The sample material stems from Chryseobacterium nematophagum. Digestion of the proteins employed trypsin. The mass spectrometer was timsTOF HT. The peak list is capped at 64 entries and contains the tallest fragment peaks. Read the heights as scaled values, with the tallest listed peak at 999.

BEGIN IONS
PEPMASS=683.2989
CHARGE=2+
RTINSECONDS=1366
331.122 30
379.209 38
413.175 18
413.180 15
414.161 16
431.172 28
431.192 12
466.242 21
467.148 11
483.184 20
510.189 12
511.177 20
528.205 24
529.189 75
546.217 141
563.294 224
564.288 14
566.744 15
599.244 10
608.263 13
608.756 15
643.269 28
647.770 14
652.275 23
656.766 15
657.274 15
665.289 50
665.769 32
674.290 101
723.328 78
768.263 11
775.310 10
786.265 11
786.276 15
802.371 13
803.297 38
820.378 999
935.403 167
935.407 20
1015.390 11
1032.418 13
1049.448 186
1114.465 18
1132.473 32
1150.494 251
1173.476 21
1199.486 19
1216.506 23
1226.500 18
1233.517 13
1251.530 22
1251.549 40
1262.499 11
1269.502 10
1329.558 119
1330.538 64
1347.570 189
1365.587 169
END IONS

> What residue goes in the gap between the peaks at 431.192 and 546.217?
Spacing 115.025 -> aspartate (D), residue mass 115.027.

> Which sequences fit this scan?
NTTNDPC[Carbamidomethyl]PSGFR
Confidence: high

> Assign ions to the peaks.
m/z 820.378: y7
m/z 1150.494: y10
m/z 563.294: y5
m/z 1049.448: y9
m/z 1365.587: precursor
m/z 935.403: y8
m/z 546.217: b5
m/z 674.290: precursor-18(2+)
m/z 723.328: y6
m/z 529.189: b5-17
m/z 1251.549: y11
m/z 803.297: b7
m/z 379.209: y3
m/z 331.122: int TND
m/z 643.269: b6
m/z 528.205: b5-18
m/z 466.242: y4
m/z 1173.476: b11-18
m/z 414.161: b4-17
m/z 413.180: b4-18
m/z 786.276: b7-17
m/z 566.744: y10-18(2+)
m/z 802.371: y7-18
m/z 1032.418: y9-17
m/z 431.192: b4
m/z 775.310: a7